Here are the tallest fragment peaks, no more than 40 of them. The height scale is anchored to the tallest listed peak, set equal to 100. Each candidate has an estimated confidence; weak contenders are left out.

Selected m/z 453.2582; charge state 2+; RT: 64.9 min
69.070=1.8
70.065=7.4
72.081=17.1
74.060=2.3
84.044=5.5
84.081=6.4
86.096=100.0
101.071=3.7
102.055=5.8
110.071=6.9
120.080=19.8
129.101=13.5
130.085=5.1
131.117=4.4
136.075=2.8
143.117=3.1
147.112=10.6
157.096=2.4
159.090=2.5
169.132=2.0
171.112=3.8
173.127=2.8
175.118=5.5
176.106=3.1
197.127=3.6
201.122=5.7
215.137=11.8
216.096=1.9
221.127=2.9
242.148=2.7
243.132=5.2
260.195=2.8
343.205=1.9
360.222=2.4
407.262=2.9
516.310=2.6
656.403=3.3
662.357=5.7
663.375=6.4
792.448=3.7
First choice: IEFGVNVK
Estimated confidence: fairly confident
Modified residues: none
Formula: C42H68N10O12
Monoisotopic mass: 904.5018 Da
Source protein: PurE domain-containing protein (PAICS, A0A671TYT7)
Taxon: Sparus aurata
Observed mass: 904.502 Da
Order not fixed by the main ion series: I1-E2, G4-V5, N6-V7
Peak identities: 72.081 (immonium V); 84.044 (immonium E-H2O); 84.081 (immonium K-NH3); 86.096 (immonium L/I); 102.055 (immonium E); 120.080 (immonium F); 129.101 (y1-H2O+); 130.085 (y1-NH3+); 147.112 (y1+); 157.096 (internal GV); 215.137 (a2+); 243.132 (b2+); 360.222 (y3+); 516.310 (y5+); 663.375 (y6+)

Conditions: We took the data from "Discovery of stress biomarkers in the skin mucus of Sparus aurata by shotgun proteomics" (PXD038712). Material from Sparus aurata was analysed. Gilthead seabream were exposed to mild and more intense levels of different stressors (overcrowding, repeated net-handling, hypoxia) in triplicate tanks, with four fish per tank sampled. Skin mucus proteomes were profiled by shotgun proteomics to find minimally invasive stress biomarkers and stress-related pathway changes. Sample details: material: skin mucus; treatment: hypoxia. Enzymatic digestion was performed using trypsin. Tandem mass spectra were obtained on Q Exactive.